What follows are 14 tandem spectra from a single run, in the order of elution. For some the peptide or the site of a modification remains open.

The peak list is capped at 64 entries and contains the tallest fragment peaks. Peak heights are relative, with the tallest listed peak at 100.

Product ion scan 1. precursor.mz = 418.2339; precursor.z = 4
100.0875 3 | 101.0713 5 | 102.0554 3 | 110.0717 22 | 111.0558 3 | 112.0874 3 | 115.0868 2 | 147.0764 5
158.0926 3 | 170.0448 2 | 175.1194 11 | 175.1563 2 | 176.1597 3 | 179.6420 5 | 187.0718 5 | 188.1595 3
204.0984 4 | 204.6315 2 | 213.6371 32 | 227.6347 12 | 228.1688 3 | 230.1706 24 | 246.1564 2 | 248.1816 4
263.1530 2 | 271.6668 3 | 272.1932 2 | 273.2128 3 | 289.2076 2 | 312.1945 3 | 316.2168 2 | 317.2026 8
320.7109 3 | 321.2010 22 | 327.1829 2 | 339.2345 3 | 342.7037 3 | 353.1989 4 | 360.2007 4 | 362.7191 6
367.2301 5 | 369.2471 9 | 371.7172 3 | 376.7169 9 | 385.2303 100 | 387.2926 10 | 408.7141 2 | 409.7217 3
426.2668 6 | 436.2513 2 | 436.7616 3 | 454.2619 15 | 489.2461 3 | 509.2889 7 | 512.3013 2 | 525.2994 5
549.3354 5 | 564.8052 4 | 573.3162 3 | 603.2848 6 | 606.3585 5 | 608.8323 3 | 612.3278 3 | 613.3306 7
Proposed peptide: no peptide assigned

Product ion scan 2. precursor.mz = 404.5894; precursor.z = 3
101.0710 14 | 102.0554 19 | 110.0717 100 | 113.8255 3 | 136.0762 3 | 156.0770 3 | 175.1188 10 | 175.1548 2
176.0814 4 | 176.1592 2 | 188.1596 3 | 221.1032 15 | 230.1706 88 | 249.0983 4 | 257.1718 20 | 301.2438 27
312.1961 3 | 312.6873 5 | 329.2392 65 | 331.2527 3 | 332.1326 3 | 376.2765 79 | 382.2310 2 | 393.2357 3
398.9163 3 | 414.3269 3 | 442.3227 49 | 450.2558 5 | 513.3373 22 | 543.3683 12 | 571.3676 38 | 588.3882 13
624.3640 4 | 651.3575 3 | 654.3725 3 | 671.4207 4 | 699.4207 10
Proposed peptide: no reliable match

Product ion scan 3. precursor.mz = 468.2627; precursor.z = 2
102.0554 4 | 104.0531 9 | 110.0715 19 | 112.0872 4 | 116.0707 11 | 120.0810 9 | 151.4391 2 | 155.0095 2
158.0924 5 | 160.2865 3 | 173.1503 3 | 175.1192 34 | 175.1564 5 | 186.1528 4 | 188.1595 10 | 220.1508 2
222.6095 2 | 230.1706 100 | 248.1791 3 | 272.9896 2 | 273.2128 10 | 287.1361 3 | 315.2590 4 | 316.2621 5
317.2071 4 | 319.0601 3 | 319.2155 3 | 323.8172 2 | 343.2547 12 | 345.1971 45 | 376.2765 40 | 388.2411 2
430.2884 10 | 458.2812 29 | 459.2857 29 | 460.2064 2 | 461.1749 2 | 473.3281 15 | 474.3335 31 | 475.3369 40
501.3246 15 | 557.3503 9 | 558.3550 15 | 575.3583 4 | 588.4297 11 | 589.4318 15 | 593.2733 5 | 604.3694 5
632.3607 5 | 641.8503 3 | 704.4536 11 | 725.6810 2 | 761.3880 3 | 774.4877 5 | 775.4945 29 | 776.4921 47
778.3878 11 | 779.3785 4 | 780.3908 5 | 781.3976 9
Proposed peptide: no peptide assigned

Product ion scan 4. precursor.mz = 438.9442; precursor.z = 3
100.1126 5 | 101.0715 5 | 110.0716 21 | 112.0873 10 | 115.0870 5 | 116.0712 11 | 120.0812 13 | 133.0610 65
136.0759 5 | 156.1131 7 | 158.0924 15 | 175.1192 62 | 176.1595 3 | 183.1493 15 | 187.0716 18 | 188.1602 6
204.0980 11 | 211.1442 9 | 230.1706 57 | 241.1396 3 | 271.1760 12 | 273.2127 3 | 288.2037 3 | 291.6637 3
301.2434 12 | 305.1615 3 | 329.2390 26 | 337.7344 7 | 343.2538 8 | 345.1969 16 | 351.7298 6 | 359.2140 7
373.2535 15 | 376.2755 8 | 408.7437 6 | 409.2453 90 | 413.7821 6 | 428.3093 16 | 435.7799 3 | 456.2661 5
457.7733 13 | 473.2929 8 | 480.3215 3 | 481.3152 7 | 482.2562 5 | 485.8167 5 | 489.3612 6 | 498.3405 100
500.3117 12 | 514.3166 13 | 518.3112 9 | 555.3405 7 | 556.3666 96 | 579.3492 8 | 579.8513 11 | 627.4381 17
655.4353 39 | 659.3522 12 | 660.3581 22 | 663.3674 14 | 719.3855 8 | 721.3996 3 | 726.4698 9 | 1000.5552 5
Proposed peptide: (+229.16)-DK(+229.16)DPILR, probability 0.99
Assignments:
* 112.0873 = immonium R-17
* 158.0924 = y1-17
* 175.1192 = y1
* 230.1706 = whole tag
* 271.1760 = y2-17
* 288.2037 = y2
* 345.1969 = b1
* 351.7298 = b2^2+
* 409.2453 = b3^2+
* 457.7733 = b4^2+
* 481.3152 = y4-17
* 485.8167 = y6^2+
* 498.3405 = y4
* 514.3166 = b5^2+

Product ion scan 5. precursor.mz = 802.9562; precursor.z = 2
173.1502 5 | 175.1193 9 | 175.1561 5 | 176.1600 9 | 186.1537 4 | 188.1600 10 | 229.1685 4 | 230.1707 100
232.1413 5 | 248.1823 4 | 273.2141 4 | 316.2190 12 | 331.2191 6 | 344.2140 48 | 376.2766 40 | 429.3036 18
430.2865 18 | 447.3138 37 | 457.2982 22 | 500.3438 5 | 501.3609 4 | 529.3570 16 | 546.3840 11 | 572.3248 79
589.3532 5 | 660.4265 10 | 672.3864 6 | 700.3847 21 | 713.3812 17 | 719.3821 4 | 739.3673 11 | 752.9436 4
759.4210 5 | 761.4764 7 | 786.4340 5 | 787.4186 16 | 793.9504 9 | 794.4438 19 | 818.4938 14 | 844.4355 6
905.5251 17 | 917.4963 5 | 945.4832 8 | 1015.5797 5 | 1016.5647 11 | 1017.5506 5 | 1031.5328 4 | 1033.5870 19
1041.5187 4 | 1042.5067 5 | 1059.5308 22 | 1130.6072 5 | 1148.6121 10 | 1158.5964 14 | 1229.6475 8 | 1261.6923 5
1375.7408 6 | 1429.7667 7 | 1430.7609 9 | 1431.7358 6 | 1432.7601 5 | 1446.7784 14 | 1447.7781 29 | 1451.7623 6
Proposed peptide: (+229.16)-NLDQSGTNVAK(+229.16), probability 0.99
Assignments:
* 230.1707 = whole tag
* 316.2190 = a1
* 344.2140 = b1
* 376.2766 = y1
* 429.3036 = a2
* 430.2865 = y2-17
* 447.3138 = y2
* 457.2982 = b2
* 529.3570 = y3-17
* 546.3840 = y3
* 572.3248 = b3
* 660.4265 = y4
* 672.3864 = a4
* 700.3847 = b4
* 759.4210 = a5
* 761.4764 = y5
* 787.4186 = b5
* 793.9504 = precursor-18^2+
* 794.4438 = precursor-17^2+
* 818.4938 = y6
* 844.4355 = b6
* 905.5251 = y7
* 917.4963 = a7
* 945.4832 = b7
* 1015.5797 = y8-18
* 1016.5647 = y8-17
* 1031.5328 = a8
* 1033.5870 = y8
* 1041.5187 = b8-18
* 1042.5067 = b8-17
* 1059.5308 = b8
* 1130.6072 = y9-18
* 1148.6121 = y9
* 1158.5964 = b9
* 1261.6923 = y10

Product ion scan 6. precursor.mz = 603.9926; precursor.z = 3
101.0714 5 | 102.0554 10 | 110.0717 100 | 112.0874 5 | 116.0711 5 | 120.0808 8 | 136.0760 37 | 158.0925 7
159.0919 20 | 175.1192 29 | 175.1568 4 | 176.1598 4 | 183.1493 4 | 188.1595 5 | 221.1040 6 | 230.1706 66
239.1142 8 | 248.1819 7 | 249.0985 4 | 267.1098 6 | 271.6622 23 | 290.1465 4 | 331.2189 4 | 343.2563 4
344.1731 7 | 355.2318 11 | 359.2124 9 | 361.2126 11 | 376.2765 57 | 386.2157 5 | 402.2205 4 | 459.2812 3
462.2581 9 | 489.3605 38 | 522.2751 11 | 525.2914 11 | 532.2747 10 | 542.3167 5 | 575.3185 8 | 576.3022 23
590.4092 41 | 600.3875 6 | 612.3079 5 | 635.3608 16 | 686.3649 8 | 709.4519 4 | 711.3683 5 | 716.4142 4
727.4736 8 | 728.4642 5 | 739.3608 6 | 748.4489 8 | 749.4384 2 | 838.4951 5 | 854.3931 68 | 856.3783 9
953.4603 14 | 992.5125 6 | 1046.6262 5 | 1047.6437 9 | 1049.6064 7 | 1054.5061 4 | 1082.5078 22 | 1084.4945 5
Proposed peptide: (+229.16)-MTNYDVEHTIK(+229.16) isolated at M+1, probability 0.90
Assignments:
* 102.0554 = immonium E
* 110.0717 = immonium H
* 136.0760 = immonium Y
* 221.1040 = internal-HT-18
* 230.1706 = whole tag
* 239.1142 = internal-HT
* 249.0985 = internal-EH-18
* 267.1098 = internal-EH
* 355.2318 = y4-18^2+
* 361.2126 = b1
* 376.2765 = y1
* 462.2581 = b2
* 489.3605 = y2
* 576.3022 = b3
* 590.4092 = y3
* 709.4519 = y4-18
* 711.3683 = a4
* 727.4736 = y4
* 739.3608 = b4
* 838.4951 = y5-18
* 854.3931 = b5
* 953.4603 = b6
* 1054.5061 = a7
* 1082.5078 = b7

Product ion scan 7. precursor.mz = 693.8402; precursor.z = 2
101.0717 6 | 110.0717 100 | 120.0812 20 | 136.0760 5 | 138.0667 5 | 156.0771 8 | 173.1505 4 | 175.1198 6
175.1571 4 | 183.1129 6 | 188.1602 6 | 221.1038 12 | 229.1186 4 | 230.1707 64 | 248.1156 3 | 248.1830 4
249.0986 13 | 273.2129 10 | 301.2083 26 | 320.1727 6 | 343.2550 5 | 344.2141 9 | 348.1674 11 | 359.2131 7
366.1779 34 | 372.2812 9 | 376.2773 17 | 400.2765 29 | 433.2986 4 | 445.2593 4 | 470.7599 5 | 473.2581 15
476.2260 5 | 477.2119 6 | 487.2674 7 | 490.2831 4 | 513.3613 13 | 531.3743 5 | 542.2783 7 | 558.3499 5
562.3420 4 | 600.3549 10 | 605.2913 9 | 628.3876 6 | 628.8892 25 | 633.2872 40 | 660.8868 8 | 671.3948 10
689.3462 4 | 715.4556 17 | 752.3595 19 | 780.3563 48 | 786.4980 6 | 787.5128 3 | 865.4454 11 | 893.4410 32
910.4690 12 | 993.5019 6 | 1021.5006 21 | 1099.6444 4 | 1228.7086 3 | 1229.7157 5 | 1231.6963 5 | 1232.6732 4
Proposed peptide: unidentified

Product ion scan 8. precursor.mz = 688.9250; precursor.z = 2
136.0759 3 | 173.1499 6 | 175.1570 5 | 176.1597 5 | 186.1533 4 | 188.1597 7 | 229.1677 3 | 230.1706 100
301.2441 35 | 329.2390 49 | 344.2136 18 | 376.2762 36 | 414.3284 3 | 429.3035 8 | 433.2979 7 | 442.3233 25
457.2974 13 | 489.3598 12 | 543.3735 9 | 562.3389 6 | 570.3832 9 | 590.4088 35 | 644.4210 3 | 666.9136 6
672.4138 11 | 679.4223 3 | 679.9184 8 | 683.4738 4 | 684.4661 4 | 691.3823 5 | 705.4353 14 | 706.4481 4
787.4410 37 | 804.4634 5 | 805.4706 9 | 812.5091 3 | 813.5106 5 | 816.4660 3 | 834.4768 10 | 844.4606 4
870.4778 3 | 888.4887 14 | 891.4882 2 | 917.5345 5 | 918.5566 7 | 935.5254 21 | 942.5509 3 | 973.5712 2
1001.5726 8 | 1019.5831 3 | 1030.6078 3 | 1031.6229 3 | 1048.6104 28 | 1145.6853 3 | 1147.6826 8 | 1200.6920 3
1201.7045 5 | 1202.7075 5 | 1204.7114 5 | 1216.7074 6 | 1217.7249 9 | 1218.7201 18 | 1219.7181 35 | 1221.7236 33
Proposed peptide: none found

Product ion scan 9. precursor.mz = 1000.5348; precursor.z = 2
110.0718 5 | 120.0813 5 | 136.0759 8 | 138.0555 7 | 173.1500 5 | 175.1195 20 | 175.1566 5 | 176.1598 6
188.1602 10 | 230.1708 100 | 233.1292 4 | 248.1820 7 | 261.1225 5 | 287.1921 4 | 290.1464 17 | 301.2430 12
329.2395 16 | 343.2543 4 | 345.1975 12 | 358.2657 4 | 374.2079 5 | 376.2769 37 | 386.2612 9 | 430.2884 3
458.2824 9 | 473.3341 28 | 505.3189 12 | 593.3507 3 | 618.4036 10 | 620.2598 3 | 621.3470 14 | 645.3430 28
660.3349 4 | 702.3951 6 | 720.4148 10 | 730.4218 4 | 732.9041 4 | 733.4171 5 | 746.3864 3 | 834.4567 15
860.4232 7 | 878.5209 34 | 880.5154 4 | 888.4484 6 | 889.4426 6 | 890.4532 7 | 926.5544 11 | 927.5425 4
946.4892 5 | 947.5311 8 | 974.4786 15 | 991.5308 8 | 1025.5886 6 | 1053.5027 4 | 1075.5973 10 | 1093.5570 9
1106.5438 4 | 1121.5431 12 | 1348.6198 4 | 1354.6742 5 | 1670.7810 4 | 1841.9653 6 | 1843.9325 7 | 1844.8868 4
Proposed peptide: unidentified

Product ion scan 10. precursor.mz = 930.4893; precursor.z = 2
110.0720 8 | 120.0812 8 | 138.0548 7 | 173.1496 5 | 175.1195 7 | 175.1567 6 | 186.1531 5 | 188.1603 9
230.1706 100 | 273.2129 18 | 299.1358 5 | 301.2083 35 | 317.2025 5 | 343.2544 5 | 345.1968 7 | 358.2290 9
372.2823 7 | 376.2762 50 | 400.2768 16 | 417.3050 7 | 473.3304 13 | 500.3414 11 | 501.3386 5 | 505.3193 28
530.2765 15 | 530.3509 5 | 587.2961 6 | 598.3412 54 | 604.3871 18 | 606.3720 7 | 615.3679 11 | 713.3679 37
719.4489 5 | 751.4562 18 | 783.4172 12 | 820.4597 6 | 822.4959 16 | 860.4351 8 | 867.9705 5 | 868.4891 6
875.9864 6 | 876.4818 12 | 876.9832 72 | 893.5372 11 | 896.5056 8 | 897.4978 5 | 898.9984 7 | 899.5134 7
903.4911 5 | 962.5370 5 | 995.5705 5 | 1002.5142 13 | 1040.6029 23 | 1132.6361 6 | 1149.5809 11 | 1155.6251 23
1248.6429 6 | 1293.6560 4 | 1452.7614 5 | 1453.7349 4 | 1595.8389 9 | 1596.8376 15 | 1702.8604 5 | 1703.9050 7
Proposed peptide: unassigned

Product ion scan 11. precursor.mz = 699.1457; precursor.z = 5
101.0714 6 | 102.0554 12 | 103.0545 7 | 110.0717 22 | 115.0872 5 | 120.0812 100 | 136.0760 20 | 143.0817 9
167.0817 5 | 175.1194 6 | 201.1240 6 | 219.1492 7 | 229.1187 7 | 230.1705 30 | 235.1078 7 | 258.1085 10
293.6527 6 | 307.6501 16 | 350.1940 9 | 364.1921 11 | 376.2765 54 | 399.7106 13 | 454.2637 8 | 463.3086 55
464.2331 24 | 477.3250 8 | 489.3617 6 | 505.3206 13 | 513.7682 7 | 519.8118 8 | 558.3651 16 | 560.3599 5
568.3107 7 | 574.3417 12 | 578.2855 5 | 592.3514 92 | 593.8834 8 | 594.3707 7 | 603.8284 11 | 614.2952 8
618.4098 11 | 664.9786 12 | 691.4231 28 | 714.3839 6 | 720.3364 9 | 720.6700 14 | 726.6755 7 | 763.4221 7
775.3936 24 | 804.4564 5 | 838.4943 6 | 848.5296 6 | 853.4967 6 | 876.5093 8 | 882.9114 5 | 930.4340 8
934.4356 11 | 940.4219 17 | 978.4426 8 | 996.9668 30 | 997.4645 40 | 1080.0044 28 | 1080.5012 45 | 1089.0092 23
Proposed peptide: no confident match

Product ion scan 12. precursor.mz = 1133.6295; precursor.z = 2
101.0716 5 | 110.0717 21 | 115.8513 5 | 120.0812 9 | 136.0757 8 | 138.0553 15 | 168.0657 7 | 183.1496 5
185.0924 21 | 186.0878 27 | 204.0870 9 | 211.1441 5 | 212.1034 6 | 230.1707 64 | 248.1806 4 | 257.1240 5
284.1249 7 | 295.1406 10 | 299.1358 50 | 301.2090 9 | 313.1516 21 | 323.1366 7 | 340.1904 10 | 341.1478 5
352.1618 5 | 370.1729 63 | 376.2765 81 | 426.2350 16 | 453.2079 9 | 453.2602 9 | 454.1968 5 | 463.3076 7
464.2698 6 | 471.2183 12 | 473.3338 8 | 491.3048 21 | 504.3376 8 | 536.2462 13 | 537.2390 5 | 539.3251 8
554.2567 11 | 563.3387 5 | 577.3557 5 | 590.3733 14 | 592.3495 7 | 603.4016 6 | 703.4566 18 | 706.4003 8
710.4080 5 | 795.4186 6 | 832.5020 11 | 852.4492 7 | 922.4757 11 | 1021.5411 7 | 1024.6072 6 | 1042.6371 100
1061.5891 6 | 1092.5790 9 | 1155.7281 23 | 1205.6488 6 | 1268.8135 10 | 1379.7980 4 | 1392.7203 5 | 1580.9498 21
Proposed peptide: (+42.01)-AANATTNPSQLLPLELVDK(+229.16), probability 0.99
Assignments:
* 101.0716 = immonium Q
* 183.1496 = internal-LP-28
* 185.0924 = b2
* 186.0878 = internal-AN
* 211.1441 = internal-LP
* 212.1034 = internal-NP
* 230.1707 = whole tag
* 257.1240 = internal-ANA
* 295.1406 = internal-TNP-18
* 299.1358 = b3
* 313.1516 = internal-TNP
* 340.1904 = internal-PLE
* 352.1618 = b4-18
* 370.1729 = b4
* 376.2765 = y1
* 426.2350 = internal-PSQL
* 453.2079 = b5-18
* 454.1968 = b5-17
* 471.2183 = b5
* 491.3048 = y2
* 554.2567 = b6-18
* 590.3733 = y3
* 703.4566 = y4
* 832.5020 = y5
* 1042.6371 = y7
* 1155.7281 = y8
* 1268.8135 = y9
* 1580.9498 = y12

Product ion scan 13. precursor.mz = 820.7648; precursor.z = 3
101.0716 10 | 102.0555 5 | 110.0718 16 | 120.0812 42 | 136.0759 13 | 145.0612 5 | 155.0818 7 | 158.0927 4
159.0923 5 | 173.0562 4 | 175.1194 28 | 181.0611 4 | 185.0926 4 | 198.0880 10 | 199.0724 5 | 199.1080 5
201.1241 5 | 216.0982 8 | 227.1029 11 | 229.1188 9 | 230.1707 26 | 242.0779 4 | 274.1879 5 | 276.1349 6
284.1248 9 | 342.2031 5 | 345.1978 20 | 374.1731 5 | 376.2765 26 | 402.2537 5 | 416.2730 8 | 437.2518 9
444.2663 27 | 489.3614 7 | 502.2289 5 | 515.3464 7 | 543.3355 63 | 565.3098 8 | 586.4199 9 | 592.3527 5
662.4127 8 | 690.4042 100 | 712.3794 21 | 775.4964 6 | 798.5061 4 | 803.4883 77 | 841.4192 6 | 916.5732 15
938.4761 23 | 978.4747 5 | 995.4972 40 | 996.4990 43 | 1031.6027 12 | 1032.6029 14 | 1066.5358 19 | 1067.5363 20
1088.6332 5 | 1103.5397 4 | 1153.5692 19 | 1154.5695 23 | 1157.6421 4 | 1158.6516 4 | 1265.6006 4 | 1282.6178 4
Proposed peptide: unassigned
Part of the spectrum fits: (+229.16)-DVVFLIDGSQSAGPEFQYVR (3+), giving y1 175.1194, y2 274.1879, y3 437.2518, b2 444.2663, b3 543.3355, y4 565.3098, b4 690.4042, y5 712.3794, b5 803.4883, y6 841.4192, b6 916.5732, y7 938.4761, y8 995.4972, b7 1031.6027, y9 1066.5358, y10 1153.5692

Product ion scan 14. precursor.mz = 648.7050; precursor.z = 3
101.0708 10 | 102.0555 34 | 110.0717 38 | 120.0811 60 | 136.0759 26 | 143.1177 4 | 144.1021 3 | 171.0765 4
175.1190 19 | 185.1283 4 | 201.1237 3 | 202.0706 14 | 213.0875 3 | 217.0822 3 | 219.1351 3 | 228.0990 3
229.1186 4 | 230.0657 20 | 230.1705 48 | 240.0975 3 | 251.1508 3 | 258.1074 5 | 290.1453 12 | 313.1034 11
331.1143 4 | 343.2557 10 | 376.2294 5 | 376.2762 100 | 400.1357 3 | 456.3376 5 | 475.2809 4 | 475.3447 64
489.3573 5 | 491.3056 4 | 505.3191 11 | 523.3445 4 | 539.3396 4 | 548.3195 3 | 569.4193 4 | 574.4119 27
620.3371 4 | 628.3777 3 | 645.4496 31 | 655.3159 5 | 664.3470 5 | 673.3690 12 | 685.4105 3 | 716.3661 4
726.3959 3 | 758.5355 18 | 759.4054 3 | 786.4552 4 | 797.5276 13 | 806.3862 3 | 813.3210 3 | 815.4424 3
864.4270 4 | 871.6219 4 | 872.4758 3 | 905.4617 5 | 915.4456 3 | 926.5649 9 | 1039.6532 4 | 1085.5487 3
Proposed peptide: (+229.16)-LIILDEIHLLHDDR, probability 0.60
Assignments:
* 102.0555 = immonium E
* 110.0717 = immonium H
* 175.1190 = y1
* 230.1705 = whole tag
* 290.1453 = y2
* 343.2557 = b1
* 456.3376 = b2
* 569.4193 = b3
* 655.3159 = y5
* 797.5276 = b5
* 905.4617 = y7
* 926.5649 = b6
* 1039.6532 = b7

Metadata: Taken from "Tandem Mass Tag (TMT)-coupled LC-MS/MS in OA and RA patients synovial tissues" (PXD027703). The sample derives from Homo sapiens. The sample: run type: fraction series; material: synovial tissue; mixed groups: rheumatoid arthritis pools and osteoarthritis pools; extract: high pH reversed-phase peptide fraction. Proteins were digested with trypsin. Instrument: Q Exactive (fragmentation by HCD).